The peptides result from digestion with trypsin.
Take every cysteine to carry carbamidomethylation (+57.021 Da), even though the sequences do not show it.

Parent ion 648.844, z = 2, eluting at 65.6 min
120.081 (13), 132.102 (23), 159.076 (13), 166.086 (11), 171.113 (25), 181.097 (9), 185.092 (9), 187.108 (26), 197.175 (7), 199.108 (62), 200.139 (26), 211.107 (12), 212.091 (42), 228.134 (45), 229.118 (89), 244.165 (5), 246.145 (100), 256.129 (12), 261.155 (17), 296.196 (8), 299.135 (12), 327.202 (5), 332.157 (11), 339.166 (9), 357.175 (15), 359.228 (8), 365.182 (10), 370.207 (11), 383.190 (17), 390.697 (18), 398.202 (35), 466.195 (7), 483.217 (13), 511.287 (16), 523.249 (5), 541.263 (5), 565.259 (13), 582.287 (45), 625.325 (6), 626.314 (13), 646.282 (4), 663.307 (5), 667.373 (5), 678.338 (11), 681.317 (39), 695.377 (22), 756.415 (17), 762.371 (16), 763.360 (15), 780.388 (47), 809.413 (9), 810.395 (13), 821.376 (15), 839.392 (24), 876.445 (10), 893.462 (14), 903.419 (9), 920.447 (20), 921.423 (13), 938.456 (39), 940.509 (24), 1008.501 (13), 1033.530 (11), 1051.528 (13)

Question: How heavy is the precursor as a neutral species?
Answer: Subtract 1.00728 from the m/z and multiply the result by 2: 1295.673 Da.

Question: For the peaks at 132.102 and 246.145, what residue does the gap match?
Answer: The difference is 114.043, which corresponds to asparagine (N), residue mass 114.043.

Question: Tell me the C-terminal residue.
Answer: That is leucine or isoleucine (L/I).

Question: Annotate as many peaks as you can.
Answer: 132.102 y1, 159.076 b2, 171.113 internal PT-CO, 181.097 internal PT-H2O, 185.092 internal PS, 199.108 internal PT, 228.134 a3, 229.118 y2-NH3, 246.145 y2, 256.129 b3, 299.135 internal PSN, 327.202 internal NVI, 339.166 b4-H2O, 357.175 b4, 359.228 y3, 383.190 internal PTPS, 398.202 internal PSNV, 483.217 internal PSPSN, 511.287 internal PSNVI, 523.249 b6-H2O, 541.263 b6, 582.287 internal PSPSNV, 625.325 internal PSNVIN, 821.376 b9-H2O, 839.392 b9, 920.447 b10-H2O, 921.423 b10-NH3, 938.456 b10, 940.509 y9, 1033.530 b11-H2O

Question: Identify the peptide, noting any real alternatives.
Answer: SAPTPSPSNVINL
P(correct): 99%

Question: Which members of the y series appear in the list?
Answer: y1, y2, y3 and y9.

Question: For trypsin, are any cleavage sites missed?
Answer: No site was missed.